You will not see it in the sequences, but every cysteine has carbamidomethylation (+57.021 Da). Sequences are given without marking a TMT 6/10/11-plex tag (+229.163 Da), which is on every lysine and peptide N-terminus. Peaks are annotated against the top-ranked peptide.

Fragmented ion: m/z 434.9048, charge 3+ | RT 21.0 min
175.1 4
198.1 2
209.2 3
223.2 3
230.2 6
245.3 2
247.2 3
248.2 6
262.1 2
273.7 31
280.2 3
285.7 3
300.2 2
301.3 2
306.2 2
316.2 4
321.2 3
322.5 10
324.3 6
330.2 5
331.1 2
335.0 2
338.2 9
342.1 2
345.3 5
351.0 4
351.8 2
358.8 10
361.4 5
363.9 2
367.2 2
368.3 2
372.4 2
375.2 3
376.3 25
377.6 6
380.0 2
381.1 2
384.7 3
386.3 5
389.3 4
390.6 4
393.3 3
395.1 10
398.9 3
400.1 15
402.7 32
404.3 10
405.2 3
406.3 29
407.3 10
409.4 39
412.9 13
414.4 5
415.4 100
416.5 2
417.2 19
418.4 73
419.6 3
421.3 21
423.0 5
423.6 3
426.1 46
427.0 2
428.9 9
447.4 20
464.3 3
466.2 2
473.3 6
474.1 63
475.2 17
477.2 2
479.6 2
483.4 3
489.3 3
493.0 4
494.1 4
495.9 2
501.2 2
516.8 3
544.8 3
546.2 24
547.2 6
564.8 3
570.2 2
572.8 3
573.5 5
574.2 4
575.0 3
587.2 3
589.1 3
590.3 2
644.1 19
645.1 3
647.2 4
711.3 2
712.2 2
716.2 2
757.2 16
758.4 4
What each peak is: y1 at 175.1 | y2 at 338.2 | y3 at 409.4 | y4 at 546.2 | y4^2+ at 273.7 | y6^2+ at 358.8 | y7^2+ at 415.4 | b2 at 474.1 | b3 at 587.2 | b4 at 644.1 | b4^2+ at 322.5 | b5 at 757.2 | precursor-H2O^3+ at 428.9 | b2 iso1 at 475.2 | y4 iso1 at 547.2 | b4 iso1 at 645.1 | b5 iso1 at 758.4
Interpretation: EDLGLHAYR
Assignment confidence: firm, 98%
Mods: only the fixed ones | Chemical formula: C55[13C]4H92N15[15N]O17 | Calculated monoisotopic mass: 1301.6931 Da | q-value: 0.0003 | Source protein: Protein sprouty homolog 2 (SPRY2, O43597) | Residues: 169-177 | Protein's organism: Homo sapiens | Precursor neutral mass: 1301.693 Da | Stretches of unproven order: E1-D2

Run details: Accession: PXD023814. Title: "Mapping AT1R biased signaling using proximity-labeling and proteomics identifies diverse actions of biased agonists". The material is from Homo sapiens. Sample conditions: material: cells (streptavidin-enriched proximity-labeled proteins); genotype: doxycycline-inducible AT1R-APEX overexpression; extract: biotin-streptavidin enrichment; method: TMT multiplexed labeling, Orbitrap. Proteolytic enzyme: trypsin. The data were collected using CID fragmentation. The fragment scans are low resolution (about ±0.5 m/z).